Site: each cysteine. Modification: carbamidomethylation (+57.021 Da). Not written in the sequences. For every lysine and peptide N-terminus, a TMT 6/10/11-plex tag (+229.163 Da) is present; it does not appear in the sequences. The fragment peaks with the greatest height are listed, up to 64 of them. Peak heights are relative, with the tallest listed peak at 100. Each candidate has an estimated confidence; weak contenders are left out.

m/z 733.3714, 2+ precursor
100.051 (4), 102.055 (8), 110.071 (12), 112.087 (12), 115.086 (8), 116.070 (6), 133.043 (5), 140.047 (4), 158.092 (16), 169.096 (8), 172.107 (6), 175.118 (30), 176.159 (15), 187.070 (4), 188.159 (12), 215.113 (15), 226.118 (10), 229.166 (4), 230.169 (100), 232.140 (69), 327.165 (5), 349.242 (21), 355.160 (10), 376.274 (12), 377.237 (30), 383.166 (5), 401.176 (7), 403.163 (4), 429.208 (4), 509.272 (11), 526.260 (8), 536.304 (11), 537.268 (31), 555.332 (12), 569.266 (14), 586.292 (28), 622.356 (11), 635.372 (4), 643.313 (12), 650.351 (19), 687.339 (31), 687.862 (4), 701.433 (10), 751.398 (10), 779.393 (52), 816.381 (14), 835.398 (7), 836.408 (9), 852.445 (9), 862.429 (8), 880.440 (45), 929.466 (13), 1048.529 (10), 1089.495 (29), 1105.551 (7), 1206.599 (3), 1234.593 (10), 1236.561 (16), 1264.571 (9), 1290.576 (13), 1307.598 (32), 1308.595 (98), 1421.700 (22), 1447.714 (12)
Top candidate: FCLETPAGEGR
Certainty: near certain, 99%
Competing matches: -
Theoretical neutral mass: 1464.7234 Da | Precursor mass error: +3.3 ppm | Matched intensity: 66% | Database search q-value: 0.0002 | From protein: Golgi apparatus protein 1 (NEMVEDRAFT_v1g81294, A7RHA9) | Location: 211-221 | Precursor neutral mass: 1464.728 Da | Order not shown by the fragments: P6-A7
Explained peaks:
100.051 4 ?
102.055 8 immonium E
110.071 12 ?
112.087 12 immonium R-NH3
115.086 8 ?
116.070 6 ?
133.043 5 immonium C(cam)
140.047 4 ?
158.092 16 y1-NH3
169.096 8 int(PA)
172.107 6 ?
175.118 30 y1
176.159 15 ?
187.070 4 int(GE)
188.159 12 ?
215.113 15 y2-NH3
226.118 10 int(PAG)
229.166 4 ?
230.169 100 cleaved tag
232.140 69 y2
327.165 5 int(TPAG)
349.242 21 a1
355.160 10 int(PAGE)
376.274 12 ?
377.237 30 b1
383.166 5 ?
401.176 7 y4-NH3
403.163 4 int(CLE)
429.208 4 ?
509.272 11 a2
526.260 8 ?
536.304 11 ?
537.268 31 b2
555.332 12 ?
569.266 14 y6-NH3
586.292 28 y6
622.356 11 a3
635.372 4 ?
643.313 12 ?
650.351 19 b3
687.339 31 y7
687.862 4 ?
701.433 10 ?
751.398 10 a4
779.393 52 b4
816.381 14 y8
835.398 7 ?
836.408 9 ?
852.445 9 a5
862.429 8 b5-H2O
880.440 45 b5
929.466 13 y9
1048.529 10 b7
1089.495 29 y10
1105.551 7 b8
1206.599 3 a9
1234.593 10 b9
1236.561 16 ?
1264.571 9 ?
1290.576 13 ?
1307.598 32 ?
1308.595 98 ?
1421.700 22 ?
1447.714 12 ?

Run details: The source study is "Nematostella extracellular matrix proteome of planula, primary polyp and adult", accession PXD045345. Species of origin: Nematostella vectensis. Experimental condition: material: decellularized mesoglea (extracellular matrix). Cleaved with trypsin. Acquisition was done on Q Exactive.